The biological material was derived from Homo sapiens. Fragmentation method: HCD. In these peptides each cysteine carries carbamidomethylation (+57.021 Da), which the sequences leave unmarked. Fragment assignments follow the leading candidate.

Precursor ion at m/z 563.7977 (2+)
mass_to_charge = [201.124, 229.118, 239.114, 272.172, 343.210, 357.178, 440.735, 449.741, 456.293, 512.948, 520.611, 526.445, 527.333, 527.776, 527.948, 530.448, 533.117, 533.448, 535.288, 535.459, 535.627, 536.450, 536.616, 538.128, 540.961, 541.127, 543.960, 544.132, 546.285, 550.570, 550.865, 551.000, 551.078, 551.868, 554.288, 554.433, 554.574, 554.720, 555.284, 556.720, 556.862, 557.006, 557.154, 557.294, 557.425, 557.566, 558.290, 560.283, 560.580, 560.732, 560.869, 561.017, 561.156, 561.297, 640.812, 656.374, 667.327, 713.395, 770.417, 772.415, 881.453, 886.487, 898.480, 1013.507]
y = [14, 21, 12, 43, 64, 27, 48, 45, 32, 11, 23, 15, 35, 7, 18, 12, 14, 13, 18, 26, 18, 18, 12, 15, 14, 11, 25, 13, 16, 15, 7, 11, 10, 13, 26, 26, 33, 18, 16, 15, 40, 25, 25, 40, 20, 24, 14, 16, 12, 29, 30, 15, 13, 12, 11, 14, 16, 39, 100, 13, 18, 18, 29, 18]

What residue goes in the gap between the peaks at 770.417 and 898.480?
With a residue mass of 128.059, glutamine (Q) matches the gap of 128.063.

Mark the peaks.
mz,ion
272.17,y_2
343.21,y_3
456.29,y_4
527.33,y_5
656.37,y_6
713.40,y_7
770.42,y_8
898.48,y_9
449.74,y_9^2
1013.51,y_10
229.12,b_2
357.18,b_3
881.45,y_9-NH3
440.74,y_9-H2O^2
201.12,a_2
555.28,precursor-NH3^2

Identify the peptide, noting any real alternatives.
LDQGGEALAPR 99%

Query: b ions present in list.
b2 and b3.

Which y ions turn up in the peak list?
y2, y3, y4, y5, y6, y7, y8, y9 and y10.

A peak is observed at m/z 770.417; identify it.
You are looking at y_8 at m/z 770.417, which corresponds to the last 8 residues (GGEALAPR), charge 1+.